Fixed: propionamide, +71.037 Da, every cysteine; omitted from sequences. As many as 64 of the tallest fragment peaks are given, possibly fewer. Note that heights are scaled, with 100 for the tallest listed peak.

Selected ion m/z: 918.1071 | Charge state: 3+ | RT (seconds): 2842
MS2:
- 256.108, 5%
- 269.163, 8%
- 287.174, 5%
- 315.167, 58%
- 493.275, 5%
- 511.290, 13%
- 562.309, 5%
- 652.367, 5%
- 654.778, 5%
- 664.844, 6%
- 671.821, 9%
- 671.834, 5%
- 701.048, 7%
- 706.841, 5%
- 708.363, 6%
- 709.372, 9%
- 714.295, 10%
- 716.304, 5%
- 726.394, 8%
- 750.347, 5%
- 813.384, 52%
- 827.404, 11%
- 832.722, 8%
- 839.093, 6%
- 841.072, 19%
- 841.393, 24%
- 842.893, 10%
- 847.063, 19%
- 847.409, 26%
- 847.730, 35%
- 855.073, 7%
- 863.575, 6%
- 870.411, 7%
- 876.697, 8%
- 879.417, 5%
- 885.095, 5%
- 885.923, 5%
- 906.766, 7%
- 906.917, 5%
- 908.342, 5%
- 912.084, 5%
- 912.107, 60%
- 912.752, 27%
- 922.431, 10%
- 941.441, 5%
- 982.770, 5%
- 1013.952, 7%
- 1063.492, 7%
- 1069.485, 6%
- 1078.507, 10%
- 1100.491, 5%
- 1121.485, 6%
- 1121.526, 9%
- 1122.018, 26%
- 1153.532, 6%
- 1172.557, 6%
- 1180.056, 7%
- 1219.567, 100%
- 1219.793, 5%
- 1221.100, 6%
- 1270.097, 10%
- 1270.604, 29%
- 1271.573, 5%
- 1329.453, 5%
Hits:
#1 VNTPVSQEEDSRPSSAQLISDDSYK (highly likely)
Calculated mass: 2751.2835 Da | Mass error: +5.8 ppm | Backbone bonds with an ion: 9 of 24 | Measured neutral mass: 2751.299 Da
Ions assigned: 287.174 = a3, 315.167 = b3, 493.275 = b5-H2O, 511.290 = b5, 671.821 = b12++, 708.363 = b7-H2O, 714.295 = y6, 813.384 = y22+++, 827.404 = y15++, 842.893 = b16++, 847.063 = y23+++, 906.917 = b17++, 912.107 = prec-H2O+++, 1013.952 = y18++, 1069.485 = y19-NH3++, 1121.526 = y20++, 1219.567 = y22++, 1270.097 = y23++, 1270.604 = y23++ isotope

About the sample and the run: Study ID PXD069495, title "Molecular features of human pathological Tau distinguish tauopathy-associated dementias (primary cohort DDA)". The sample was taken from Homo sapiens. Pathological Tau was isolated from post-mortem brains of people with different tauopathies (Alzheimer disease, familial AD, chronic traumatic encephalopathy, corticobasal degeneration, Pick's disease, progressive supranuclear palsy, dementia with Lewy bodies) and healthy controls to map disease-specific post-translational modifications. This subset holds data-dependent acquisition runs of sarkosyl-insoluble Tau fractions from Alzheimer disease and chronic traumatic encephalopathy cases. Sample conditions: material: cerebral cortex; clinical group: chronic traumatic encephalopathy; extract: sarkosyl-insoluble fraction. Peptides were generated by digestion with trypsin. Instrument used: timsTOF Pro.